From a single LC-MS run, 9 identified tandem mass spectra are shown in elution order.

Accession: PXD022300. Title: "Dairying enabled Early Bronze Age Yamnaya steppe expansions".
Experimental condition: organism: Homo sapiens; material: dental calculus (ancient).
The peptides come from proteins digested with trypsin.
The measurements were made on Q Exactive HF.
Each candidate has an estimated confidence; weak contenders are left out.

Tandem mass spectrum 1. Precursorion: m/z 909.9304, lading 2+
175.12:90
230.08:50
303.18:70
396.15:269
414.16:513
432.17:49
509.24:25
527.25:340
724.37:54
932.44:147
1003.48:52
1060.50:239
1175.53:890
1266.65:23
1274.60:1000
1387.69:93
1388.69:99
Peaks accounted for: y1 +R = 175.12, y9 = 932.44, y10 +A = 1003.48, y11 +G = 1060.50, y12 +D = 1175.53, y13 +V = 1274.60, y14 +I = 1387.69, b2 +DN = 230.08, b4 +TT = 432.17, b4-H2O = 414.16, b5-H2O = 527.25, y14 M+1 = 1388.69
Likeliest peptide: DNTTIVDGAGDSAEVQAR
Certainty: 90%

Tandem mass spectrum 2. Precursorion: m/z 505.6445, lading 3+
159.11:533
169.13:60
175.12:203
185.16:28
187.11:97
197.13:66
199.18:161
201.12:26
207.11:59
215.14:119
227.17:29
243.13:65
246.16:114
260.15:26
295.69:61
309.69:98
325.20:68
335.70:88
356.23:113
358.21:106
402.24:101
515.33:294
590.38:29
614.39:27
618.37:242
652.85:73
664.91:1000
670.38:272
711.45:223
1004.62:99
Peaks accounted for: y1 +R = 175.12, y4 +AGV = 402.24, y5 +L = 515.33, y6 +V = 614.39, y7 +P = 711.45, y7++ = 356.23, y10 +PPV = 1004.62, y13++ +PAR = 664.91, b2 +SV = 187.11, a2 = 159.11, VP-CO internal = 169.13, VP internal = 197.13, PAR internal = 325.20, PARPPV internal = 618.37
Likeliest peptide: SVPARPPVPVLAGVR
Certainty: 99%

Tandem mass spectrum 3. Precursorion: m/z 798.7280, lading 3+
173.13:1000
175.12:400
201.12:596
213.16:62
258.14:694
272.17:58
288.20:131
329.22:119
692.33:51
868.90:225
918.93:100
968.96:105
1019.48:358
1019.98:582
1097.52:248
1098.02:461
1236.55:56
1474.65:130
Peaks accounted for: y1 +R = 175.12, y11 = 1236.55, y13 +TH = 1474.65, y15++ +YV = 868.90, y17++ +TV = 968.96, y18++ +T = 1019.48, y20++ +GV = 1097.52, b2 +SL = 201.12, b3 +G = 258.14, a2 = 173.13, y18++ M+1 = 1019.98, y20++ M+1 = 1098.02
Likeliest peptide: SLGVTTVYVTHDQTEALTMGDR
Certainty: 90%

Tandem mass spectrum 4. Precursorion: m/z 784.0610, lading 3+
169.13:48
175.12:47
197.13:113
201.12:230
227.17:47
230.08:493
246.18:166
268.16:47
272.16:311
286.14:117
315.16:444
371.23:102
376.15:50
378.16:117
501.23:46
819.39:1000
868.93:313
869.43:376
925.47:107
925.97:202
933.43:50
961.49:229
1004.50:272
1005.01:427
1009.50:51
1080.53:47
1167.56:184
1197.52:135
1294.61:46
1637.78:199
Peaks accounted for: y2 +VK = 246.18, y11 = 1294.61, y14 +PFV = 1637.78, y14++ = 819.39, y15++ +V = 868.93, y16++ +I = 925.47, y18++ +SA = 1004.50, b3 +GGD = 230.08, b6 +ISA = 501.23, VP-CO internal = 169.13, VP internal = 197.13, IS internal = 201.12, ISA internal = 272.16, GDI internal = 286.14, SAIV internal = 371.23, y15++ M+1 = 869.43, y16++ M+1 = 925.97, y18++ M+1 = 1005.01
Likeliest peptide: GGDISAIVPFVSHVDHTEQDVK
Certainty: 90%

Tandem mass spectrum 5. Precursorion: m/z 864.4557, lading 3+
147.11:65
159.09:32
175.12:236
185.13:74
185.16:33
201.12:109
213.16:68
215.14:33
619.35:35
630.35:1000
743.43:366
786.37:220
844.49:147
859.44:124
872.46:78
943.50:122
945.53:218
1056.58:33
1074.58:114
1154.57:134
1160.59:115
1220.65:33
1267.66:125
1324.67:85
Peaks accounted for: y1 +R = 175.12, y6 = 630.35, y7 +L = 743.43, y8 +T = 844.49, y9 +T = 945.53, y10 +E = 1074.58, y12 +SY = 1324.67, b7 = 786.37, b11 = 1154.57, b12 +I = 1267.66, IS internal = 201.12, LT internal = 215.14
Likeliest peptide: SFAEHLTPGTLISYETTLPVGTTR
Certainty: 90%

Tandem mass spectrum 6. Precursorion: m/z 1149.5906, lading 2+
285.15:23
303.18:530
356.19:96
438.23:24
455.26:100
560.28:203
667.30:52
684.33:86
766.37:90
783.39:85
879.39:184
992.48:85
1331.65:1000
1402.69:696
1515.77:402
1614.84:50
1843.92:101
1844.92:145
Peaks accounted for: y2 +QR = 303.18, y5 +AAD = 560.28, y8 +GFD = 879.39, y9 +I = 992.48, y15 = 1614.84, y17 +ND = 1843.92, b4 = 356.19, b5 +V = 455.26, b7 +ND = 684.33, b5-NH3 = 438.23, b7-NH3 = 667.30, VAN internal = 285.15, y17 M+1 = 1844.92
Likeliest peptide: AVANVNDIIAPEVIGFDAADQR
Certainty: 90%

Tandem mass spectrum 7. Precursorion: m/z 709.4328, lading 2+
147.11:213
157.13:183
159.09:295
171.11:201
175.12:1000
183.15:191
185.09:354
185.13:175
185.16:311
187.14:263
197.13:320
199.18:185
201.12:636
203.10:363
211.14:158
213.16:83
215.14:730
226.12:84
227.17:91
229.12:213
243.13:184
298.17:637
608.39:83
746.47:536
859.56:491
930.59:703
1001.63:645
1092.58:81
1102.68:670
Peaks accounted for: y1 +K = 147.11, y7 = 746.47, y8 +I = 859.56, y9 +A = 930.59, y10 +A = 1001.63, y11 +T = 1102.68, y12++ +L = 608.39, b2 +TT = 203.10, b2-H2O = 185.09, b3-H2O = 298.17, AI-CO internal = 157.13, AI internal = 185.13, VL-CO internal = 185.16, TL-CO internal = 187.14, TL-H2O internal = 197.13, TV internal = 201.12, VL internal = 213.16, TL internal = 215.14
Likeliest peptide: TTLTAAIATVLSKK
Certainty: 99%

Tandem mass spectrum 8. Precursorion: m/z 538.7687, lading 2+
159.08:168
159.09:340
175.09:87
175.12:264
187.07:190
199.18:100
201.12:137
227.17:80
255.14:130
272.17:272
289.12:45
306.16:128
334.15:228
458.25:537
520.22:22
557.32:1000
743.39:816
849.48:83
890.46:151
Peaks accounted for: y1 +R = 175.12, y2 +P = 272.17, y3 +W = 458.25, y4 +V = 557.32, y5 +W = 743.39, y6 +F = 890.46, b2 +DA = 187.07, b4 +FW = 520.22, y2-NH3 = 255.14, a2 = 159.08, W immonium = 159.09
Likeliest peptide: DAFWVWPR
Certainty: 99%

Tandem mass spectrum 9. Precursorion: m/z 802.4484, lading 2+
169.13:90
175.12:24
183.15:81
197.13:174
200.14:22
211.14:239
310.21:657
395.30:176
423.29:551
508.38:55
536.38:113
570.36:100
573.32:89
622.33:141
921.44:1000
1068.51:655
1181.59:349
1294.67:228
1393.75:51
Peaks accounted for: y1 +R = 175.12, y5 = 622.33, y8 +PSD = 921.44, y9 +F = 1068.51, y10 +L = 1181.59, y11 +L = 1294.67, y12 +V = 1393.75, b2 +LP = 211.14, b3 +V = 310.21, b4 +L = 423.29, b5 +L = 536.38, a2 = 183.15, a4 = 395.30, a5 = 508.38, PV-CO internal = 169.13, PV internal = 197.13, PVLLF internal = 570.36
Likeliest peptide: LPVLLFPSDQFATR
Certainty: 98%